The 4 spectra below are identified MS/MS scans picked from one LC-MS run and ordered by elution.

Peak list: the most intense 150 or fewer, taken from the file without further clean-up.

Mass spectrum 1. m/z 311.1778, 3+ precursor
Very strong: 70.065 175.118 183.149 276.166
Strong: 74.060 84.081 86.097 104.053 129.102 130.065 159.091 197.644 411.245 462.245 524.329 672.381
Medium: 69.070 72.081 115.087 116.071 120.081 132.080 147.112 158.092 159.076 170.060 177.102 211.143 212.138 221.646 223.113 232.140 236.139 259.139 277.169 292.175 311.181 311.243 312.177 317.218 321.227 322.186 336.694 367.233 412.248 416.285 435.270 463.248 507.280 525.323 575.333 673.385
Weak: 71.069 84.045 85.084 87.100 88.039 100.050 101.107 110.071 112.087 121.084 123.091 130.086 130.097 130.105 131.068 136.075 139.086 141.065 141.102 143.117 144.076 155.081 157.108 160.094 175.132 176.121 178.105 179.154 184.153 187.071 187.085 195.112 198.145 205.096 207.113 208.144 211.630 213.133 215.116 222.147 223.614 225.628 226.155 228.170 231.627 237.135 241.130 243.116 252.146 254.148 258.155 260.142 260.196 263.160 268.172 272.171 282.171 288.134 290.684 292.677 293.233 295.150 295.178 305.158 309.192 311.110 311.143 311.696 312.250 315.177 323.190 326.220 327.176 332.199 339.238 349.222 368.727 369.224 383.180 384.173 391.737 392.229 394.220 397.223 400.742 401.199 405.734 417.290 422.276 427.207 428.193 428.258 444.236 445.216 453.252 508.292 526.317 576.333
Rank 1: MKPIWTR (0.99)
Peaks accounted for: y1 at 175.118, y2 at 276.166, y3 at 462.245, y3(2+) at 231.627, y4 at 575.333, y5 at 672.381, y5(2+) at 336.694, y6(2+) at 400.742, y1-18 at 157.108, y1-17 at 158.092, y2-18 at 258.155, y2-17 at 259.139, y3-18 at 444.236, y3-17 at 445.216, y3-17(2+) at 223.113, y6-18(2+) at 391.737, y6-17(2+) at 392.229, b2-17 at 243.116, b4-17 at 453.252, int PI-28 at 183.149, int PI at 211.143, int KP at 226.155, int WT at 288.134, int KPI at 339.238, int PIW at 397.223, P immonium at 70.065, T immonium at 74.060, K-17 immonium at 84.081, L/I immonium at 86.097, K immonium at 101.107, M immonium at 104.053, R-17 immonium at 112.087, W immonium at 159.091, P immonium 13C at 71.069, K-17 immonium 13C at 85.084, L/I immonium 13C at 87.100, W immonium 13C at 160.094, y1 13C at 176.121, int PI-28 13C at 184.153, y3-17(2+) 13C at 223.614, y2 13C at 277.169, y3 13C at 463.248, y4 13C at 576.333, y5 13C at 673.385

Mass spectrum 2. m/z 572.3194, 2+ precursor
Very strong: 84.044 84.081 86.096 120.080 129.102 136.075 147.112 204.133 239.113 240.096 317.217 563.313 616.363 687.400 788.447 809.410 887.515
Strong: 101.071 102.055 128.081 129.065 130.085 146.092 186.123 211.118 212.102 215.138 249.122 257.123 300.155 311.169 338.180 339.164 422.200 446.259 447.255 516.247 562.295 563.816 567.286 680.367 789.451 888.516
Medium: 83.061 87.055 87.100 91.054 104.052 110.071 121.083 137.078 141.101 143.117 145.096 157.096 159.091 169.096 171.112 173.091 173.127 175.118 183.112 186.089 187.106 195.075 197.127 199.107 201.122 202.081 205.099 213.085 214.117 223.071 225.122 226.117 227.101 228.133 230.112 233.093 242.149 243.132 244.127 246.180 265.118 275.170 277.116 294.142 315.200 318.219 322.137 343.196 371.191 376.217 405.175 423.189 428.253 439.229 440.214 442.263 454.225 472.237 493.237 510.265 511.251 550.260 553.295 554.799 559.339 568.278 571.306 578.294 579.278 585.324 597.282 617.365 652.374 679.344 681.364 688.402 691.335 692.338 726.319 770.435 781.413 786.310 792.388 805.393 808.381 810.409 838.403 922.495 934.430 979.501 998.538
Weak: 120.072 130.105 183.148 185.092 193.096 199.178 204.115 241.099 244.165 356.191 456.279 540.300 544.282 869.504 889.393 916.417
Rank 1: QQVTAGLELGK (0.99)
Peaks accounted for: y1 at 147.112, y2 at 204.133, y3 at 317.217, y4 at 446.259, y5 at 559.339, y6 at 616.363, y7 at 687.400, y8 at 788.447, y9 at 887.515, b2 at 257.123, b3 at 356.191, y1-18 at 129.102, y1-17 at 130.085, y2-18 at 186.123, y2-17 at 187.106, y8-18 at 770.435, y9-18 at 869.504, y10-17 at 998.538, b2-18 at 239.113, b2-17 at 240.096, b3-18 at 338.180, b3-17 at 339.164, b4-18 at 439.229, b4-17 at 440.214, b5-18 at 510.265, b5-17 at 511.251, b6-18 at 567.286, b7-18 at 680.367, b8-18 at 809.410, b9-18 at 922.495, a1 at 101.071, p-18(2+) at 563.313, int AG at 129.065, int GL-28 at 143.117, int TA-28 at 145.096, int GL at 171.112, int TA at 173.091, int VT-28 at 173.127, int VT-18 at 183.112, int VT at 201.122, int TAG-18 at 212.102, int LE-28 at 215.138, int LE-18 at 225.122, int QV at 228.133, int TAG at 230.112, int AGL at 242.149, int LE at 243.132, int GLE at 300.155, int TAGL at 343.196, int AGLE at 371.191, E-18 immonium at 84.044, K-17 immonium at 84.081, L/I immonium at 86.096, E immonium at 102.055, L/I immonium 13C at 87.100, y1-18 13C at 130.105, b2-17 13C at 241.099, y3 13C at 318.219, p-18(2+) 13C at 563.816, y6 13C at 617.365, y7 13C at 688.402, y8 13C at 789.451, b8-18 13C at 810.409, y9 13C at 888.516

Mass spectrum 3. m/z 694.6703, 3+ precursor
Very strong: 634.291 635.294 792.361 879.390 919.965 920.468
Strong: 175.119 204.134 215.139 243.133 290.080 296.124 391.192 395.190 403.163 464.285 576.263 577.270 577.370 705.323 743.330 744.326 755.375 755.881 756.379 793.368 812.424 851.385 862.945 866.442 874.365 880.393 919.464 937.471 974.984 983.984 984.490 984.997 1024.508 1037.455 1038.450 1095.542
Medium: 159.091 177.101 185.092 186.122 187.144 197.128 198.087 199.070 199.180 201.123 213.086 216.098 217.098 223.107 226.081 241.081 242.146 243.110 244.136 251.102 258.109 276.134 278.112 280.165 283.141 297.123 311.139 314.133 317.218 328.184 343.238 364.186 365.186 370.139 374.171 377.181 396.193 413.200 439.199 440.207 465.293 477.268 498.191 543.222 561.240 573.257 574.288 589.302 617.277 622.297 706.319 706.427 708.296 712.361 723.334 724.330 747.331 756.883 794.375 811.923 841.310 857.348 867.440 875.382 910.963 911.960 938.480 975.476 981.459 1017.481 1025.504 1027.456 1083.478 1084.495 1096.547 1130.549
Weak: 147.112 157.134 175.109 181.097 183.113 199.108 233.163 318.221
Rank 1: IQGSNQDMLASAC[Carbamidomethyl]ELFLGK (0.99)
Peaks accounted for: y1 at 147.112, y2 at 204.134, y3 at 317.218, y4 at 464.285, y5 at 577.370, y7 at 866.442, y8 at 937.471, y9 at 1024.508, y10 at 1095.542, b2 at 242.146, b7 at 743.330, b8 at 874.365, y2-18 at 186.122, y8-18 at 919.464, b8-17 at 857.348, int C[Carbamidomethyl]EL at 403.163, y3 13C at 318.221, y7 13C at 867.440, y8 13C at 938.480, y9 13C at 1025.504, y10 13C at 1096.547

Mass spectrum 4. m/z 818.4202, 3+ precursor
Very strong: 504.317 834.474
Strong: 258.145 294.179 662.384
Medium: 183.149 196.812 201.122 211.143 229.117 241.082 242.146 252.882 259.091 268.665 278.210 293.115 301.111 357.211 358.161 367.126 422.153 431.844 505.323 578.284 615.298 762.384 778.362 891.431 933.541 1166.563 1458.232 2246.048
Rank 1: SGIVEEYLVEDGQTVTAGTPLFK (0.90)
Peaks accounted for: y2 at 294.179, y4 at 504.317, y6 at 662.384, y8 at 834.474, y9 at 933.541, b3 at 258.145, b4 at 357.211, b6 at 615.298, b7 at 778.362, b8 at 891.431, int PL-28 at 183.149, int TV at 201.122, int PL at 211.143, int VE at 229.117, int EE-18 at 241.082, int EE at 259.091, int EY at 293.115, int VEE at 358.161, int EEY at 422.153, y4 13C at 505.323

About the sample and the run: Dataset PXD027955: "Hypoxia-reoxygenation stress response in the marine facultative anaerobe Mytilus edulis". Species sampled: Mytilus edulis. Digestive gland mitochondria; Pro-Q Diamond phosphoprotein enrichment; short SDS-PAGE, in-gel reduction, alkylation, trypsin digestion, StageTip cleanup; nano-LC reversed phase ESI-MS/MS on Q Exactive Plus, label-free. Conditions of this sample: material: digestive gland mitochondria; extract: phosphoprotein enrichment; treatment: hypoxia-reoxygenation (10 min anoxia, 15 min reoxygenation). Digested with trypsin.